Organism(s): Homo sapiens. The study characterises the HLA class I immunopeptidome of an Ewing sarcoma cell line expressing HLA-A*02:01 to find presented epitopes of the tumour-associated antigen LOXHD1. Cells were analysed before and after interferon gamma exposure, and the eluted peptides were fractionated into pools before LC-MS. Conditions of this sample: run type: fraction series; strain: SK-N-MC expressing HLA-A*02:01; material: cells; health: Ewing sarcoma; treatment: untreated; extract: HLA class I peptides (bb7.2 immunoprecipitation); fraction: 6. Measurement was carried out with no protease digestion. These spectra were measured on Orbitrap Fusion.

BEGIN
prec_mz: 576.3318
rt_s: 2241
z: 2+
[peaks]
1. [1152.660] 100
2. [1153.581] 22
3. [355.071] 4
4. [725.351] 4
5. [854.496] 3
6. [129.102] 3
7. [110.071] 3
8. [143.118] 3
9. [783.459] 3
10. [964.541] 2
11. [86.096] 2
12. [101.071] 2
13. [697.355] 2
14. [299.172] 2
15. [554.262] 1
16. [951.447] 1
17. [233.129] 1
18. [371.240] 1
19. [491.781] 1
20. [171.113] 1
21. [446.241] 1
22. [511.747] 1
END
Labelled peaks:
86.096: L/I immonium
101.071: Q immonium
110.071: H immonium
143.118: a2
171.113: b2
299.172: b3
Candidates:
1. GLQAGLKQSHL	0.60
Measured neutral mass: 1150.649 Da